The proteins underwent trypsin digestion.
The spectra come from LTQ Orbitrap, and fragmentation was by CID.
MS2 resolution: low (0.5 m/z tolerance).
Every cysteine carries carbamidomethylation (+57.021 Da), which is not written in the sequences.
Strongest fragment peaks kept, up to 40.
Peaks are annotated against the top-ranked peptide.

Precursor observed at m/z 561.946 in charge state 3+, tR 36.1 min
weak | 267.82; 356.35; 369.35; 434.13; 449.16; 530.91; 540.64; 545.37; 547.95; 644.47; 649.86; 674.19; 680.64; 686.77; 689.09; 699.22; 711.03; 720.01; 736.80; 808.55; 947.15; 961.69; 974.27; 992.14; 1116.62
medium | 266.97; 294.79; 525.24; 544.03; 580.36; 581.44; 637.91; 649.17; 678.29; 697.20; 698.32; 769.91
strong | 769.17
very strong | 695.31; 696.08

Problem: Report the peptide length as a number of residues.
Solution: 14 amino acid residues.

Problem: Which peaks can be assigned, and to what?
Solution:
m/z 545.37: y5
m/z 580.36: y10(2+)
m/z 637.91: y11(2+) +D
m/z 695.31: y12(2+) +D
m/z 769.17: y13(2+) +F
m/z 525.24: b4
m/z 449.16: b7(2+) +SRE
m/z 720.01: b12(2+)
m/z 266.97: a2

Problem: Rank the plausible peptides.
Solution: FFDDSREELDAIVK (prob. 99%)

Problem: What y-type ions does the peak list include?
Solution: y5, y10, y11, y12 and y13.